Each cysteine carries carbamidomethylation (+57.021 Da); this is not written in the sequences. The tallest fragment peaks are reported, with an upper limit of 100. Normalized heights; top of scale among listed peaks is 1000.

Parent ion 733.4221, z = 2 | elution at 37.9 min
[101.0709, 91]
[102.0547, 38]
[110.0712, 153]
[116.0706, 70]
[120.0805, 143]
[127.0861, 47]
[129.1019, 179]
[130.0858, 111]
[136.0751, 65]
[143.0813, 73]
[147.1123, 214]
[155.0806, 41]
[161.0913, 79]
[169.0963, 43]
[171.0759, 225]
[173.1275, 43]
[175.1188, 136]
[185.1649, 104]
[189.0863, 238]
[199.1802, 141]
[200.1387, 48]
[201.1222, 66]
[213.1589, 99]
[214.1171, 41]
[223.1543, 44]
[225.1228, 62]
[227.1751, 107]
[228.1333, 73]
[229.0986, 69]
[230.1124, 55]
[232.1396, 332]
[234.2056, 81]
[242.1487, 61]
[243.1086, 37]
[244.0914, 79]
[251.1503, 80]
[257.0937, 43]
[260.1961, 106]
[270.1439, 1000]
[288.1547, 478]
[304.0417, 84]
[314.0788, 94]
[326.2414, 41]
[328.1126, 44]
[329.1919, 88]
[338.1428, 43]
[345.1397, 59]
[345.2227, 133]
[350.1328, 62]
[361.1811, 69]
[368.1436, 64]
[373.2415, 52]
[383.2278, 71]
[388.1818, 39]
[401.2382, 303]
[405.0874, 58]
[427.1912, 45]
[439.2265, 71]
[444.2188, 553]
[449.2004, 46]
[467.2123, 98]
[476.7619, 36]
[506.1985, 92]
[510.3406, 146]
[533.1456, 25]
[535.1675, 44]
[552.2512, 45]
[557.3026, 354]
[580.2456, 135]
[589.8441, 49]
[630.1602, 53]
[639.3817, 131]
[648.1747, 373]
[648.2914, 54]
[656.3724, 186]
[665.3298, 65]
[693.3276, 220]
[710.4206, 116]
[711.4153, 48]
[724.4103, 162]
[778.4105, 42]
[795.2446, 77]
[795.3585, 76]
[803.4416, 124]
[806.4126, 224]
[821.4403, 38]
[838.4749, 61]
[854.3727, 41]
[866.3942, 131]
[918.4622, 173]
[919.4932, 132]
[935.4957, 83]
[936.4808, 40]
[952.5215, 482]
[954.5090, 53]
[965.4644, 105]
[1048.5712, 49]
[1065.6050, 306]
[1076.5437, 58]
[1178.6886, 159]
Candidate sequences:
- STVLINQAEHILK, confident, 99%
Mods: none; Chemical formula: C65H112N18O20; Protein match: Probable E3 ubiquitin-protein ligase MID2 (MID2, Q9UJV3); Location: 329-341; Species: Homo sapiens; Observed mass: 1464.830 Da
Matched peaks: imm Q (101.0709); imm E (102.0547); imm H (110.0712); y1-H2O (129.1019); y1-NH3 (130.0858); y1 (147.1123); a2 (161.0913); b2-H2O (171.0759); int(TV-CO) (173.1275); int(VL-CO) (185.1649); b2 (189.0863); int(LI-CO) (199.1802); int(IN-CO) (200.1387); int(TV) (201.1222); int(VL) (213.1589); int(HI-CO) (223.1543); int(LI) (227.1751); int(IN) (228.1333); int(NQ) (243.1086); int(HI) (251.1503); y2 (260.1961); b3-H2O (270.1439); b3 (288.1547); int(VLI) (326.2414); int(AEH) (338.1428); a4 (373.2415); b4-H2O (383.2278); b4 (401.2382); y8²⁺ (476.7619); y4 (510.3406); y10²⁺ (589.8441); y5 (639.3817); y6 (710.4206); prec-H2O²⁺ (724.4103); y7-NH3 (821.4403); y7 (838.4749); y8-NH3 (935.4957); y8 (952.5215); y9-NH3 (1048.5712); y9 (1065.6050); b10-NH3 (1076.5437); y10 (1178.6886)

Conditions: organism=Homo sapiens. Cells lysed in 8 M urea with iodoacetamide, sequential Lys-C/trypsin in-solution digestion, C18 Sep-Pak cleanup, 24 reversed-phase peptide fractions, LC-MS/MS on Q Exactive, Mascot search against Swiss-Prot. Fragmentation by HCD.